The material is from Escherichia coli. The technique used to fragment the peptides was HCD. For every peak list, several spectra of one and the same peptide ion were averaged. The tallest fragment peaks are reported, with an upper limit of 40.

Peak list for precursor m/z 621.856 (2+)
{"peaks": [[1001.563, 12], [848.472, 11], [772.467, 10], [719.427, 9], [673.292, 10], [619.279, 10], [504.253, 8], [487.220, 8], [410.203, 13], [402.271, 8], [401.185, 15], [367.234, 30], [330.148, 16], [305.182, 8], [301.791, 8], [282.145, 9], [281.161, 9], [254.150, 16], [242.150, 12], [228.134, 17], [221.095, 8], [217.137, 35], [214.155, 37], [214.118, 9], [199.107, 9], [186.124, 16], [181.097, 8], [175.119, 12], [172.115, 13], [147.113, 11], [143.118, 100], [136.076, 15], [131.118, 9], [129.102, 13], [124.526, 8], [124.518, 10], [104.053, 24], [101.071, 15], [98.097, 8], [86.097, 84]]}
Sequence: (+57.02)-LADSGLNIIAAK
How sure: fairly high, 90%
Mods: carbamidomethylation on the N-terminus
Formula: C54H95N15O18
Calculated mass: 1241.6980 Da
Share of listed intensity explained: 41%
Stretches of unproven order: L1-A2, D3-I8, I9-A11
Peak identities:
ion	m/z
Imm-L/I	86.097
y1-18	129.102
a1	143.118
y1	147.113
a2	214.155
b2	242.150
y4	402.271
y10	1001.563